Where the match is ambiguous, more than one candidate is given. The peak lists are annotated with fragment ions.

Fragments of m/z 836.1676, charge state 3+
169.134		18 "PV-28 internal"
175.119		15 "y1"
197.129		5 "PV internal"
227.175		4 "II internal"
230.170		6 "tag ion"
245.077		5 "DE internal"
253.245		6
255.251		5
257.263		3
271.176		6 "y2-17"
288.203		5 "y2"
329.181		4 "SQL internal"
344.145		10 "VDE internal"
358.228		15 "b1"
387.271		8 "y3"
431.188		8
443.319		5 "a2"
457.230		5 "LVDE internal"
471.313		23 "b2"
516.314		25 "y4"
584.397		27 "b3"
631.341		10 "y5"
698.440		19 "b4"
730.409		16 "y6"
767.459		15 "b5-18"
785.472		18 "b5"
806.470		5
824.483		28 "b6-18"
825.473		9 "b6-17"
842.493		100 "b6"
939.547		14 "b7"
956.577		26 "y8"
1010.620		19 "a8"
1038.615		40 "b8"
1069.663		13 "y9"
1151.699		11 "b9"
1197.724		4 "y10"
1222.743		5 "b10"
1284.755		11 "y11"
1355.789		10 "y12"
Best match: [TMT6plex]-QIINSGPVIASQLLLVDEVIR
Certainty: 0.99
Other contenders: none in contention
PTMs: a TMT 6/10/11-plex tag on the N-terminus | Molecular formula: C110[13C]4H197N28[15N]O33 | Calculated monoisotopic mass: 2505.4733 Da | Intensity explained: 95% | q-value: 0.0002 | Protein: T-complex protein 1 subunit zeta 2 (KIW84_036264, A0A9D4Y537) | Order not fixed by the main ion series: none

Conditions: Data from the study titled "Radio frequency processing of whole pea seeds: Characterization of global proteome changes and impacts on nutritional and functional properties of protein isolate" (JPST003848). Sampled organism(s): Lathyrus oleraceus subsp. oleraceus. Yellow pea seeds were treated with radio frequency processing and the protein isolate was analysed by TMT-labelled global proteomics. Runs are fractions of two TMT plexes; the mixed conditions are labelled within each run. Sample details: material: seed protein isolate. Protease used: trypsin. The data come from Q Exactive.